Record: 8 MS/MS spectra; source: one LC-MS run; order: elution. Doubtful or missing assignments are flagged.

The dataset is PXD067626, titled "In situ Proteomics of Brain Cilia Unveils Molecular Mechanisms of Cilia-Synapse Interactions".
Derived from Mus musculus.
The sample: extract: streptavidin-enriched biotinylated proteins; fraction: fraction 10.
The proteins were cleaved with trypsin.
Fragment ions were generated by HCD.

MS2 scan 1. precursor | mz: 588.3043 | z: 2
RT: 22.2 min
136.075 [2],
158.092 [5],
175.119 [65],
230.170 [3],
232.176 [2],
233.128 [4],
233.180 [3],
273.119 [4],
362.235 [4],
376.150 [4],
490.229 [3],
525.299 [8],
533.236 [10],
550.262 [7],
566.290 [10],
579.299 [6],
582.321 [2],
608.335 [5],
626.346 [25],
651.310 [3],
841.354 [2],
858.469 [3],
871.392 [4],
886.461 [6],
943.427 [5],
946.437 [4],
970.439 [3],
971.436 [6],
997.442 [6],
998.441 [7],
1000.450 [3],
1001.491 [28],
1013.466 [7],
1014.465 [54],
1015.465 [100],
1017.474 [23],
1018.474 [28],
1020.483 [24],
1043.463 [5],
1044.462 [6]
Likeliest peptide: [+304.2071]-GYTPYDR 0.98
Theoretical neutral mass: 1174.5943 Da; Error: -0.2 ppm; Peptide ends: one end was not made by the enzyme
Ions assigned: y1+ 175.119, b6+ 1001.491, b3+ 626.346, y4-NH3+ 533.236, b2+ 525.299, y4+ 550.262, parent-H2O++ 579.299, b5+ 886.461, b3-H2O+ 608.335, y1-NH3+ 158.092, b1+ 362.235, y2-NH3+ 273.119, PYD internal 376.150, y5+ 651.310, a5+ 858.469, Y immonium 136.075

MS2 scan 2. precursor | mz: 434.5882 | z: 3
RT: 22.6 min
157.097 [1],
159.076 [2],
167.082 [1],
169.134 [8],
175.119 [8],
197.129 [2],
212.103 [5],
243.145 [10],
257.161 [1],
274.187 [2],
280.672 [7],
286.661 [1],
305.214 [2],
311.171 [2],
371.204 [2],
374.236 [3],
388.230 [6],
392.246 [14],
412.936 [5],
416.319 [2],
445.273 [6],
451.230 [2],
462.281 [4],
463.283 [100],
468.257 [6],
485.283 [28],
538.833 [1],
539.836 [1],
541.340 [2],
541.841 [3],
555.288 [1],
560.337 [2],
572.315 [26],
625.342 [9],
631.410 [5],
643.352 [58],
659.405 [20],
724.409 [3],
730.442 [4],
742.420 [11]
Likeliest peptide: [+304.2071]-SAPVASPNVR 0.99
Theoretical neutral mass: 1300.7424 Da; Error: +0.3 ppm; Peptide ends: one end was not made by the enzyme
Ions assigned: b2+ 463.283, y6+ 643.352, y4+ 485.283, y5+ 572.315, b4+ 659.405, b1+ 392.246, y7+ 742.420, y4++ 243.145, y6-H2O+ 625.342, y1+ 175.119, PV-CO internal 169.134, b2-H2O+ 445.273, y4-NH3+ 468.257, y3+ 388.230, a4+ 631.410, PN internal 212.103, b5+ 730.442, y7-H2O+ 724.409, b3+ 560.337, y2+ 274.187, PNV internal 311.171, PV internal 197.129, y3-NH3+ 371.204, AS internal 159.076, whole tag 305.214, y5-NH3+ 555.288, y5++ 286.661, y2-NH3+ 257.161

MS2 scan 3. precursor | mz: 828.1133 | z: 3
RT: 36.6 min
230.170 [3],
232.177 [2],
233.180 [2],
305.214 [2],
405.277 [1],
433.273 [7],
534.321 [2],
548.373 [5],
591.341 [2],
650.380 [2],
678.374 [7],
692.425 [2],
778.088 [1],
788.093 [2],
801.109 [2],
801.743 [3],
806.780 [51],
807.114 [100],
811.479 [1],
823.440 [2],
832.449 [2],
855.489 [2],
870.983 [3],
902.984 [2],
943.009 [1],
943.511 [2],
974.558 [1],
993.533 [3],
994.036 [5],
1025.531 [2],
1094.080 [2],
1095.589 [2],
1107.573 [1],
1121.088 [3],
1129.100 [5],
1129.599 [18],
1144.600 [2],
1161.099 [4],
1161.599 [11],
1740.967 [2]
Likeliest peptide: [+304.2071]-QTGSPGM[+15.9949]IYSTR[+28.0313]YGSPK[+304.2071] 0.35
Ions assigned: parent-CH4SO+++ 13C 807.114, parent-CH4SO+++ 806.780, b4+ 678.374, b1+ 433.273, y2+ 548.373, y16-CH4SO++ 13C 994.036, y13-CH4SO++ 870.983, y16-CH4SO++ 993.533, b2+ 534.321, a4+ 650.380, y4+ 692.425, y5+ 855.489, y16++ 1025.531, y13++ 902.984, whole tag 305.214, y13-CH4SO+ 1740.967, b3+ 591.341, b6+ 832.449, a1+ 405.277

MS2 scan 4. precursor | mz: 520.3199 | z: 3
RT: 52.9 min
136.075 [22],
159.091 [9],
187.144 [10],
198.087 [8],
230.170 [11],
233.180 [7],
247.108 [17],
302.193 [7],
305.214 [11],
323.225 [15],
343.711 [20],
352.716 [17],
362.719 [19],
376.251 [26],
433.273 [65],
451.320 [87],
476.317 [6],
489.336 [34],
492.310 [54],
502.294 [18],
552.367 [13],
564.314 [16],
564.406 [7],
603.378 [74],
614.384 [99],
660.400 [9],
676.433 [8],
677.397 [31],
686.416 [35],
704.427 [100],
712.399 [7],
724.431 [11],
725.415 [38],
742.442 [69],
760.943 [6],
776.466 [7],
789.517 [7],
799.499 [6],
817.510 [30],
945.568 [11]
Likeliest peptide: [+304.2071]-ALNTLQYK[+304.2071] 0.99
Theoretical neutral mass: 1557.9376 Da; Error: +0.2 ppm; Peptide ends: one end was not made by the enzyme
Ions assigned: b4+ 704.427, y2+ 614.384, y1+ 451.320, b3+ 603.378, y3+ 742.442, y3-NH3+ 725.415, b4-H2O+ 686.416, b2+ 489.336, b5+ 817.510, b1+ 376.251, Y immonium 136.075, y3-H2O+ 724.431, whole tag 305.214, b6+ 945.568, a4+ 676.433, a5+ 789.517, b5-H2O+ 799.499

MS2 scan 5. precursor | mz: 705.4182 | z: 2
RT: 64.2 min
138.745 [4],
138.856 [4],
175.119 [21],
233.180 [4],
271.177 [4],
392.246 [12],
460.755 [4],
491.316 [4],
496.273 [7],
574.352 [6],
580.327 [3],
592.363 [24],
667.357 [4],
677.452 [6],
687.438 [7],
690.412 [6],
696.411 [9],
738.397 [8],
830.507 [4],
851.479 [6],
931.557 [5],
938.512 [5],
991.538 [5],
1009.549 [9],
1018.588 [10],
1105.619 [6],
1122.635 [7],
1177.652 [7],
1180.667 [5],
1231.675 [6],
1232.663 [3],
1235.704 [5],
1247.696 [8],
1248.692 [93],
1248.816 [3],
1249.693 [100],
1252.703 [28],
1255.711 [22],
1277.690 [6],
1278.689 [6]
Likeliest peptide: [+304.2071]-SSTSALSAILR 0.99
Theoretical neutral mass: 1408.8210 Da; Error: +0.6 ppm; Peptide ends: one end was not made by the enzyme
Ions assigned: y1+ 175.119, b1+ 392.246, y10+ 1018.588, b8+ 1009.549, parent-H2O++ 696.411, b5+ 738.397, b9+ 1122.635, b6+ 851.479, b7+ 938.512, b8-H2O+ 991.538, y9+ 931.557, y8+ 830.507, b4+ 667.357, y2-NH3+ 271.177, b3+ 580.327

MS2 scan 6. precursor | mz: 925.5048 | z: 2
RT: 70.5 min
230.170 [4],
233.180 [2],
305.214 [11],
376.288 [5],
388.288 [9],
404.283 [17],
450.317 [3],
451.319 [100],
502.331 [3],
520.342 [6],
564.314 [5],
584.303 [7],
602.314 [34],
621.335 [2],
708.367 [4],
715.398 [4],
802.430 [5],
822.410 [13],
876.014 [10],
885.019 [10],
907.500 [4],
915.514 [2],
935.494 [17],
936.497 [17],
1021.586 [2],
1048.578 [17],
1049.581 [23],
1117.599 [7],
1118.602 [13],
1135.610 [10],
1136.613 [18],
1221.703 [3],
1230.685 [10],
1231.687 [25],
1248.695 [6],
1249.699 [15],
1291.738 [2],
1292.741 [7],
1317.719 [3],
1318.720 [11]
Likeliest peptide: [+304.2071]-VC[+57.0215]GSNLLSIC[+47.9847]K[+304.2071] 0.90
Theoretical neutral mass: 1848.9935 Da; Error: +0.9 ppm
Ions assigned: y1+ 451.319, y2+ 602.314, b6+ 13C 936.497, b1+ 404.283, b6+ 935.494, b7+ 1048.578, b5+ 822.410, whole tag 305.214, b8+ 1135.610, b9-H2O+ 1230.685, b8-H2O+ 1117.599, y2-H2O+ 584.303, b9+ 1248.695, a1+ 376.288, y4+ 802.430, b2+ 564.314, a6+ 907.500, b4+ 708.367, y3+ 715.398, b3+ 621.335, y5+ 915.514

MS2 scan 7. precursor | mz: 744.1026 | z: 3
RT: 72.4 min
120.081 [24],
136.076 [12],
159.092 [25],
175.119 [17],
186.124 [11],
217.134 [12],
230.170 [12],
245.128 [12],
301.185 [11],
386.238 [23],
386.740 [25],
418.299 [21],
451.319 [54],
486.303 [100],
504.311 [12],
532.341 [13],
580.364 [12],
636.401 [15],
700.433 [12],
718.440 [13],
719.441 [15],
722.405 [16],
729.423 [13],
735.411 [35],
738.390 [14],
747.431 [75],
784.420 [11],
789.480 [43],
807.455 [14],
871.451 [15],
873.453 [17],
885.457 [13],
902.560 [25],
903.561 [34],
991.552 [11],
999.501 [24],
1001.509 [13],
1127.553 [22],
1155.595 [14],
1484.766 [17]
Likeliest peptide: [+304.2071]-QAITALLNVQSGM[+15.9949]EK[+304.2071] via the M+3 peak 0.85
Theoretical neutral mass: 2226.2539 Da
Ions assigned: b2-H2O+ 486.303, y1+ 451.319, b5+ 789.480, b6+ 13C 903.561, b6+ 902.560, y6+ 999.501, y5+ 871.451, b4+ 13C 719.441, y5-CH4SO+ 807.455, b4+ 718.440, y2+ 580.364, b2+ 504.311, b4-H2O+ 700.433, y4+ 784.420

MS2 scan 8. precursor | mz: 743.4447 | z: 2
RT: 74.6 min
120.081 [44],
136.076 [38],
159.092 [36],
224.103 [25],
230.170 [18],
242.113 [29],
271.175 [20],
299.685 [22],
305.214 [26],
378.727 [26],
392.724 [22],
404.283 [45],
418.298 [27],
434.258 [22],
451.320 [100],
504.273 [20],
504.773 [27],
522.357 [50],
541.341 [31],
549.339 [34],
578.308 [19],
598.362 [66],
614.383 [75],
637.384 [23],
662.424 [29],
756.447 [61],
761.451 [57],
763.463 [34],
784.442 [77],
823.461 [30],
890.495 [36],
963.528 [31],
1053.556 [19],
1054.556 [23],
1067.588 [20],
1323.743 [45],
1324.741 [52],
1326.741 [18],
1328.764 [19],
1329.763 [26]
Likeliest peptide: [+304.2071]-LMLWDAK[+304.2071] via the M+1 peak 0.99
Theoretical neutral mass: 1483.8718 Da
Ions assigned: y1+ 451.320, y2+ 522.357, W immonium 159.092, b2+ 549.339, b5+ 963.528, y4+ 823.461, b3+ 662.424, b1+ 418.298, whole tag 305.214, y3+ 637.384, y6+ 1067.588